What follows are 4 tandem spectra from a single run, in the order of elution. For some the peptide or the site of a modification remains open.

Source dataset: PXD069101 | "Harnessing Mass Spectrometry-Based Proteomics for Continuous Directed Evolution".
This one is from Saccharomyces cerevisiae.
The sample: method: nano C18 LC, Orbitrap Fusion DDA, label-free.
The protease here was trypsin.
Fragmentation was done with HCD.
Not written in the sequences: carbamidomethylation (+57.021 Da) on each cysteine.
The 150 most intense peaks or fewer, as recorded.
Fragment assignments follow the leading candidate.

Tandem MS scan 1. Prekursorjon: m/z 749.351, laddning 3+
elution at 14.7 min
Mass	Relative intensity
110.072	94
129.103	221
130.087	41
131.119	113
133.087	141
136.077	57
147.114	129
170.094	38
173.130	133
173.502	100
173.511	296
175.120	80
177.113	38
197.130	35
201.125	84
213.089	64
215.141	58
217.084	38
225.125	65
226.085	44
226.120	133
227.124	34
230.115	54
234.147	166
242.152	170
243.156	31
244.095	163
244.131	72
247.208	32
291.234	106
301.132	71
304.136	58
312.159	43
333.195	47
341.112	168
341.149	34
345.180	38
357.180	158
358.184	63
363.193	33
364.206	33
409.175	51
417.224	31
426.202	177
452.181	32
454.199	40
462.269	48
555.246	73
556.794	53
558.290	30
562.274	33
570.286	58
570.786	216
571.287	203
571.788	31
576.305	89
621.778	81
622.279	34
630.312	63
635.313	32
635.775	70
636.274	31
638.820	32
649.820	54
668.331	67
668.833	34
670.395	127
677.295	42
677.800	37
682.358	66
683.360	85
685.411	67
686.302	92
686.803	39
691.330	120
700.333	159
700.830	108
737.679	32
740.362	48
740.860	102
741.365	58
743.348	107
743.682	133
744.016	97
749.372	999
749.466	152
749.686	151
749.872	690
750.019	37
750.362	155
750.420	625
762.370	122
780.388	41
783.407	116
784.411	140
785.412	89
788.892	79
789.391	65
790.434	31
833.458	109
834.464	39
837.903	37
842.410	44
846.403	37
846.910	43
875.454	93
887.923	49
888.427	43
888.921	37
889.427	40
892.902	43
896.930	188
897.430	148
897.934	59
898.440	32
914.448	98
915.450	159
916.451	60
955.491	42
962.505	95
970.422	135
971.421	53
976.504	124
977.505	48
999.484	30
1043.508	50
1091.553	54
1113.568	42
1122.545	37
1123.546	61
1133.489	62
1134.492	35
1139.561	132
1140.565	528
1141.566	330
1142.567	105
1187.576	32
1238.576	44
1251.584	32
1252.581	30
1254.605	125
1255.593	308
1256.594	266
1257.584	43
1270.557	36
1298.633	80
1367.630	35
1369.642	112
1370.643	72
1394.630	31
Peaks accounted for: 175.120 (y1 +R); 670.395 (y6); 833.458 (y7 +Y); 962.505 (y8 +E); 1091.553 (y9 +E); 1254.605 (y10 +Y); 1369.642 (y11 +D); 740.362 (y12-H2O 2+); 740.860 (y12-NH3 2+); 110.072 (imm H); 136.077 (imm Y); 741.365 (y12-NH3 2+ 13C); 834.464 (y7 13C); 1370.643 (y11 13C)
Peptide call: GYCHTKKDYEEYGPEIVR selected as M+2 (confidence 0.85) / other (confidence 0.15)
Intensity explained: 8%
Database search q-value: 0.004
From protein: Actin-related protein 3 (ARP3, P47117)
Organism: Saccharomyces cerevisiae

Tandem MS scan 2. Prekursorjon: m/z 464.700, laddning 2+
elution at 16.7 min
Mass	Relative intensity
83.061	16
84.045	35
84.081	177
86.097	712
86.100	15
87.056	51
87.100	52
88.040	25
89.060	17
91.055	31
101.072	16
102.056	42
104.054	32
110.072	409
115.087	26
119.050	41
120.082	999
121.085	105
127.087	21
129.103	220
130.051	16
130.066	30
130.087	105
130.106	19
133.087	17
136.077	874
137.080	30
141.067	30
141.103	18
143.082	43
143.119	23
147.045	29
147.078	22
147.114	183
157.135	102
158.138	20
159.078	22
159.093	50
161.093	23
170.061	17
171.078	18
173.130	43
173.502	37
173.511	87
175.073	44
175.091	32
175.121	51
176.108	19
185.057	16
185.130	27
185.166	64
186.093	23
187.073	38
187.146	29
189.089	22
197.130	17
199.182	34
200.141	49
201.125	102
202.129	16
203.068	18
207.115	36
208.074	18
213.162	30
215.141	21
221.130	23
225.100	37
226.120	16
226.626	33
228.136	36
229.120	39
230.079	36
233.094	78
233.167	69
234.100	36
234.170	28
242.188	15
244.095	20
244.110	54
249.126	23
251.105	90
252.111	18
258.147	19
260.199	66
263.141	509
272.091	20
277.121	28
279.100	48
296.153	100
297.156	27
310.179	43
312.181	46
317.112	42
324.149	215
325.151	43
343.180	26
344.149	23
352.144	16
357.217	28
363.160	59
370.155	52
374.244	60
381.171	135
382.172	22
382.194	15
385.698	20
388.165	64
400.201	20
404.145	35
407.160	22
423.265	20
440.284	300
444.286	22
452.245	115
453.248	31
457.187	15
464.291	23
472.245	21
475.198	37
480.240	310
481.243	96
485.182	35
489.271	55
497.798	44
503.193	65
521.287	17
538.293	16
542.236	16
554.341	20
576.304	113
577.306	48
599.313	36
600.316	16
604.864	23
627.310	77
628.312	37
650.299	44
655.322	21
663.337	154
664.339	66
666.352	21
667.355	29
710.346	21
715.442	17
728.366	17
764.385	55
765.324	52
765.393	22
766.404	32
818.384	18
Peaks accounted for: no ion series assigned
Peptide call: none found

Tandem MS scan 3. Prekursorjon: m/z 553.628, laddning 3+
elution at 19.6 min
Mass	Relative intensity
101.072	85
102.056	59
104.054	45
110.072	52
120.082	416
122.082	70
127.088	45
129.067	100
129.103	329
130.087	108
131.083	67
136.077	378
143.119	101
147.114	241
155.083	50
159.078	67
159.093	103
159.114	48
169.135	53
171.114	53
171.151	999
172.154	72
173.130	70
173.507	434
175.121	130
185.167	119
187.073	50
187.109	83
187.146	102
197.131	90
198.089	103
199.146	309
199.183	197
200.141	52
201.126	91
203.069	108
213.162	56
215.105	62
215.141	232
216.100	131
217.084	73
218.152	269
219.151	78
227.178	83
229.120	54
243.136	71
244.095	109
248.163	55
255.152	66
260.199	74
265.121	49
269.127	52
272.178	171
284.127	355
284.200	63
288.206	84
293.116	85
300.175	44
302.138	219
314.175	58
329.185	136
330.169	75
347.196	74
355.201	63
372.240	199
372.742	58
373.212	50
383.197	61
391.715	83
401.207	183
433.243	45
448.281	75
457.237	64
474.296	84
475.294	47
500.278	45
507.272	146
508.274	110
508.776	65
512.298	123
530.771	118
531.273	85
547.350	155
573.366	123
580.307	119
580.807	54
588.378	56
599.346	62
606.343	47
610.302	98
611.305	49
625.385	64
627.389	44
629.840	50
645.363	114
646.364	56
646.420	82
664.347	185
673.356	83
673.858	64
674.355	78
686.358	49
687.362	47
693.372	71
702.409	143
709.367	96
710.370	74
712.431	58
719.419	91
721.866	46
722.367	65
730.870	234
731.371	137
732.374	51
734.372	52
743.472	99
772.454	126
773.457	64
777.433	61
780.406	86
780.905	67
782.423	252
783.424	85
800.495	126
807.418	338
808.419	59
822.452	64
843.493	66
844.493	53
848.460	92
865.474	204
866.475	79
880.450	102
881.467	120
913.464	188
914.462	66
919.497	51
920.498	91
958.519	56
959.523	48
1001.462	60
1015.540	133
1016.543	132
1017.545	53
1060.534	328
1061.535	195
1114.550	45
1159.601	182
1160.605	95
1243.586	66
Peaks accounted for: 147.114 (y1 +K); 218.152 (y2 +A); 347.196 (y3 +E); 645.363 (y6 +NAI); 782.423 (y7 +H); 391.715 (y7 2+); 913.464 (y8 +M); 457.237 (y8 2+); 1060.534 (y9 +F); 530.771 (y9 2+); 1159.601 (y10 +V); 580.307 (y10 2+); 629.840 (y11 2+ +V); 673.356 (y12 2+ +S); 730.870 (y13 2+ +D); 780.406 (y14 2+ +V); 199.146 (b2 +VV); 314.175 (b3 +D); 401.207 (b4 +S); 500.278 (b5 +V); 599.346 (b6 +V); 129.103 (y1-H2O); 130.087 (y1-NH3); 200.141 (y2-H2O); 201.126 (y2-NH3); 329.185 (y3-H2O); 330.169 (y3-NH3); 664.347 (y12-H2O 2+); 721.866 (y13-H2O 2+); 383.197 (b4-H2O); 171.151 (a2); 373.212 (a4); 284.127 (int. VDS-H2O); 302.138 (int. VDS); 102.056 (imm E); 104.054 (imm M); 110.072 (imm H); 120.082 (imm F); 172.154 (a2 13C); 531.273 (y9 2+ 13C); 580.807 (y10 2+ 13C); 646.364 (y6 13C); 673.858 (y12 2+ 13C); 674.355 (y12 2+ 13C2); 722.367 (y13-H2O 2+ 13C); 731.371 (y13 2+ 13C); 780.905 (y14 2+ 13C); 783.424 (y7 13C); 914.462 (y8 13C); 1061.535 (y9 13C); 1160.605 (y10 13C)
Peptide call: VVDSVVFMHNAIEAK (confidence 0.99)
Intensity explained: 45%
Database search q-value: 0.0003
From protein: Adenylosuccinate synthetase (ADE12, P80210)
Organism: Saccharomyces cerevisiae
Termini: one end was not made by the enzyme

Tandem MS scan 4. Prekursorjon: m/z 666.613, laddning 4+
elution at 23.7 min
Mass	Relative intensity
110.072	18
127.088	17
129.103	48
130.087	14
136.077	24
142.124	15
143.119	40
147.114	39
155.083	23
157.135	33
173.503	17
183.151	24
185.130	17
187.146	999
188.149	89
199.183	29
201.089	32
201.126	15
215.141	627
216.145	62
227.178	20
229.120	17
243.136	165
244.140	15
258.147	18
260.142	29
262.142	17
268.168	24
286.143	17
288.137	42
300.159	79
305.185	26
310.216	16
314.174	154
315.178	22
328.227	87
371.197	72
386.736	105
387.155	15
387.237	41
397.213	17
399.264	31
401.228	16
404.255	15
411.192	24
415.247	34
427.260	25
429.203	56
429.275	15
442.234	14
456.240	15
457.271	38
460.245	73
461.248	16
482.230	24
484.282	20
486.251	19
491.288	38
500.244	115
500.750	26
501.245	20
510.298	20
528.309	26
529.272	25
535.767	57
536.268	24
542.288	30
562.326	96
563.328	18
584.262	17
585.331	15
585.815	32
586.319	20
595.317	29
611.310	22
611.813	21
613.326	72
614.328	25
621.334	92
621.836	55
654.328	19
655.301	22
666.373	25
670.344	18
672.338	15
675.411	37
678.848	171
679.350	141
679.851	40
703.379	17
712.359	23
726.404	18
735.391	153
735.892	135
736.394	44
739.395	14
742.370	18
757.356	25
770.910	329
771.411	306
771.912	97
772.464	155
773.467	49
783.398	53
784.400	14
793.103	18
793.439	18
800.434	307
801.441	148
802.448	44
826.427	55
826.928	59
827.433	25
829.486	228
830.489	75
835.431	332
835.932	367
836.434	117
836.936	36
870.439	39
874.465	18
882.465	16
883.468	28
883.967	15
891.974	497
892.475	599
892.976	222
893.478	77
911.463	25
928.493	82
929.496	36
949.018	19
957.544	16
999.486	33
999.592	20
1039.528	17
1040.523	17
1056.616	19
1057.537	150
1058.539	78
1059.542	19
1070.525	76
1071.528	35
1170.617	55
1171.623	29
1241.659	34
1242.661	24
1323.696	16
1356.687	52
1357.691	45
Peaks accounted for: no ion series assigned
Peptide call: unknown